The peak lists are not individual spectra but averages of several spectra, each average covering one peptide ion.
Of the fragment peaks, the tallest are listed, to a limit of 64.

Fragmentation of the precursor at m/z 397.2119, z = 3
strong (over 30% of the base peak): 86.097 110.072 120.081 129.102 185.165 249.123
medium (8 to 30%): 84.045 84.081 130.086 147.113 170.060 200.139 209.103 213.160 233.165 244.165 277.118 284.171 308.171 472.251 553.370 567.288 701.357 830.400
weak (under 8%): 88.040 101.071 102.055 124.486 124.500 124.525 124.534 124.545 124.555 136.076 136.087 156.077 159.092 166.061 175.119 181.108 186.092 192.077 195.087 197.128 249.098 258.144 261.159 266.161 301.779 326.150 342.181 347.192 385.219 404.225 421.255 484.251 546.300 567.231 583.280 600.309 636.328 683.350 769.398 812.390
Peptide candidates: {"VIFETQSTHK": "very high"}
Modifications: none
From protein: Constitutive lysine decarboxylase (ldcC, P52095)
Location: 358-367
Species: Escherichia coli
Residues the ladder does not order: V1-I2
Labelled peaks: {"86.097": "imm. L/I", "120.081": "imm. F", "185.165": "a2", "129.102": "y1-18", "110.072": "imm. H", "249.123": "internal FE-28", "701.357": "y6", "213.160": "b2", "277.118": "internal FE", "84.081": "imm. K-17", "84.045": "imm. E-18", "147.113": "y1", "472.251": "y4", "233.165": "internal IF-28", "830.400": "y7", "284.171": "y2", "130.086": "y1-17", "102.055": "imm. E", "101.071": "imm. Q", "266.161": "y2-18", "261.159": "internal IF", "812.390": "y7-18", "683.350": "y6-18", "385.219": "y3", "326.150": "internal STH", "600.309": "y5", "583.280": "y5-17", "342.181": "y6-18^2+"}

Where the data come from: Species: Escherichia coli. Frag. method: HCD.